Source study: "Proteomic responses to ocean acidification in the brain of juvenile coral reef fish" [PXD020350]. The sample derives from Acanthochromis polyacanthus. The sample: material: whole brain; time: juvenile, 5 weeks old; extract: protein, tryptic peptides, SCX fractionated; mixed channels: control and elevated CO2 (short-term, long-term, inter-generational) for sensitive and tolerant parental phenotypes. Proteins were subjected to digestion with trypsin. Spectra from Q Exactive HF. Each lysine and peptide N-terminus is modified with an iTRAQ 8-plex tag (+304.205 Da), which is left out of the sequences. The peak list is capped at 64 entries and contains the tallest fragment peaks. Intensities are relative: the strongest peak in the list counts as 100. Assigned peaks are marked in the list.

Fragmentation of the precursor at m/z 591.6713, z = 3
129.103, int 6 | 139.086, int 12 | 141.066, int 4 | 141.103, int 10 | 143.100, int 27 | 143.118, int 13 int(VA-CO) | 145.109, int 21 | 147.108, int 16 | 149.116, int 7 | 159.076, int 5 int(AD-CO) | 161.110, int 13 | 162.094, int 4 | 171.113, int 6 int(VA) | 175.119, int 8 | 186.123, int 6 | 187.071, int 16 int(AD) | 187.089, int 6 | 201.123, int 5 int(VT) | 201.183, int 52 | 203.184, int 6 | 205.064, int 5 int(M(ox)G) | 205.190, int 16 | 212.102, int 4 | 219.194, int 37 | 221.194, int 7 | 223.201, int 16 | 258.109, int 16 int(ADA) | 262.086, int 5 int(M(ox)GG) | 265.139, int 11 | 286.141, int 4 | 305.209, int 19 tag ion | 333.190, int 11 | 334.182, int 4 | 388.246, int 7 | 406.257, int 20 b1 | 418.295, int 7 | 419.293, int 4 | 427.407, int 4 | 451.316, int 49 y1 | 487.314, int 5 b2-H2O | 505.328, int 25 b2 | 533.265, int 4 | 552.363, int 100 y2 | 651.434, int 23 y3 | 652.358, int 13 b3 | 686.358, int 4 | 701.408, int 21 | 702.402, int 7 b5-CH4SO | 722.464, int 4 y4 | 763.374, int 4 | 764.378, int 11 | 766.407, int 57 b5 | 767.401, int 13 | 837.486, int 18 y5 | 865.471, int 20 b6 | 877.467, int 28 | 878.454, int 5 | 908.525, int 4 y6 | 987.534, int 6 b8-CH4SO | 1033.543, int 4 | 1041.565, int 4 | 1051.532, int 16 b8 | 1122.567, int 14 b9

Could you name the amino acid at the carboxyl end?
K, that is, lysine.

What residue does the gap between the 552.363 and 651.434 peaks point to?
With a residue mass of 99.068, valine (V) matches the gap of 99.071.

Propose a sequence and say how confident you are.
TVM(ox)GGVADAVTK
Confidence in the match: 99%
Alternatives: -